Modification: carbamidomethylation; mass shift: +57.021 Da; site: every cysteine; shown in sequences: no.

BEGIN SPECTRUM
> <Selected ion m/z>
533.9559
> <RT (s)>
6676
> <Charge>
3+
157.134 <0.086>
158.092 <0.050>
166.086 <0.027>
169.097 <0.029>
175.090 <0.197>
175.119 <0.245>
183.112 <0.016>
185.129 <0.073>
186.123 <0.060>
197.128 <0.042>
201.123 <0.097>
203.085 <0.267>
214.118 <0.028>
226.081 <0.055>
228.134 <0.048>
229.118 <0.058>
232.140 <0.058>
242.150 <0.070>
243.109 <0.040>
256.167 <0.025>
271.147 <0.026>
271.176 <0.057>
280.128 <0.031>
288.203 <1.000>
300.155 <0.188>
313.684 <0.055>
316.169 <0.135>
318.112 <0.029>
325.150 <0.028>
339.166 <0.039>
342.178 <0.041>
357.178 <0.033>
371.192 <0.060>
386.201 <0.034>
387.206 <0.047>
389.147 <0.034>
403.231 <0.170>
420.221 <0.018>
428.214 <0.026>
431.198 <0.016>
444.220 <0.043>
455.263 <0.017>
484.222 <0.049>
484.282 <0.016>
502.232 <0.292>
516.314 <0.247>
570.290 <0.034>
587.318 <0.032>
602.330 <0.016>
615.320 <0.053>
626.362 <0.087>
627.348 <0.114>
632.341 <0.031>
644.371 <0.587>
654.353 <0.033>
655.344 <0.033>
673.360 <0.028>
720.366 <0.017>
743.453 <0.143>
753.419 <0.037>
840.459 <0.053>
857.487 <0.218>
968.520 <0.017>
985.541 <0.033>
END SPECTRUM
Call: MAIADLQNVQIDLR
Confidence: 0.99
Chemical formula: C68H118N20O22S
Monoisotopic mass: 1598.8450 Da
Precursor mass error: +0.5 ppm
Explained intensity: 85%
Bond coverage: 11 of 13
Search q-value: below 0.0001
Protein's organism: Ruegeria pomeroyi
Annotated peaks: {"157.134": "int AI-CO", "158.092": "y1-NH3", "175.090": "a2", "175.119": "y1", "185.129": "int AI", "186.123": "int NV-CO", "201.123": "int DL-CO", "203.085": "b2", "214.118": "int NV", "228.134": "int VQ", "229.118": "int DL", "242.150": "int LQ", "243.109": "int QN", "256.167": "int AIA", "271.176": "y2-NH3", "288.203": "y2", "300.155": "int IAD", "313.684": "y5-H2O²⁺", "316.169": "b3", "342.178": "int QNV", "357.178": "int DLQ", "371.192": "int AIAD", "386.201": "y3-NH3", "387.206": "b4", "403.231": "y3", "428.214": "int ADLQ", "455.263": "int LQNV", "484.222": "b5-H2O", "502.232": "b5", "516.314": "y4", "587.318": "a6", "615.320": "b6", "626.362": "y5-H2O", "627.348": "y5-NH3", "644.371": "y5", "840.459": "y7-NH3", "857.487": "y7", "968.520": "y8-NH3", "985.541": "y8"}

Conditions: The study's record names Alteromonas macleodii and Ruegeria pomeroyi DSS-3. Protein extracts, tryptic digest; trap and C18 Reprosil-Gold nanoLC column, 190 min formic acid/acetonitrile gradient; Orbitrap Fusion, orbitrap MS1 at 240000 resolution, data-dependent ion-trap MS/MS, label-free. Sample details: strain: DSS-3; material: cells; medium: acetate. Cleaved with trypsin. Spectra from Orbitrap Fusion.